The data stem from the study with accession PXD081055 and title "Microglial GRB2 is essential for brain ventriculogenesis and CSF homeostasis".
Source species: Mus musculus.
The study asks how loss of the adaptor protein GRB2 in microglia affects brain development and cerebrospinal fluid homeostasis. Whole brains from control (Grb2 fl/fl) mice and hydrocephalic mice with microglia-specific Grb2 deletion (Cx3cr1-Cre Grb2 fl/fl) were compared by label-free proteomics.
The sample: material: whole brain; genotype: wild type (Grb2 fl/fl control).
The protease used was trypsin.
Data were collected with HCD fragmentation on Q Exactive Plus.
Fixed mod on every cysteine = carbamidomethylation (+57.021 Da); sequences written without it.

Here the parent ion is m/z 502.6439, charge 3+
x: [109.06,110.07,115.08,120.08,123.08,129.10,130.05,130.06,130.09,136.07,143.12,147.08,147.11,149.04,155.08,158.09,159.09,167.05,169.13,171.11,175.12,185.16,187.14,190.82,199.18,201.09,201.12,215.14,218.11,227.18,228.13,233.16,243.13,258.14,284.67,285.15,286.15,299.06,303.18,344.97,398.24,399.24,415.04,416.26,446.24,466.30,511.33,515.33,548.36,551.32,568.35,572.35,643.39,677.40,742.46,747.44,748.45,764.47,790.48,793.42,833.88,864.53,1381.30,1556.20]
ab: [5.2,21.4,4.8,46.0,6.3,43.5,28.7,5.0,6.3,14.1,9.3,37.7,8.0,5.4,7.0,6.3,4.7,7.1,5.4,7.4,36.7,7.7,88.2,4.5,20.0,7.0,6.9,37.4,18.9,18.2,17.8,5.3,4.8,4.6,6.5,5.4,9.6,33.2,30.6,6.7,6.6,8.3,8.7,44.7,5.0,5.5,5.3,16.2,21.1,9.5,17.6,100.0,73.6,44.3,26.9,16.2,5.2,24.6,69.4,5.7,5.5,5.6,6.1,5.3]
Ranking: {"IGLNIGPVVAGVIGAR": "99%"}
Monoisotopic mass: 1504.9089 Da
Precursor error: +0.6 ppm
Intensity explained: 39%
Cleavages seen: 11 of 15
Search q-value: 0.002
Organism: Mus musculus
Measured neutral mass: 1504.910 Da
Residues whose order the peaks leave open: I1-G2, L3-N4, P7-V8, G14-A15
Assigned peaks: y1 at 175.12, y3 at 303.18, y4 at 416.26, y5 at 515.33, y6 at 572.35, y7 at 643.39, y8 at 742.46, b2 at 171.11, b4 at 398.24, b5 at 511.33, b6 at 568.35, b8 at 764.47, y1-NH3 at 158.09, y3-NH3 at 286.15, y4-NH3 at 399.24, b8-NH3 at 747.44, a2 at 143.12, int. VAG at 228.13, int. GLN at 285.15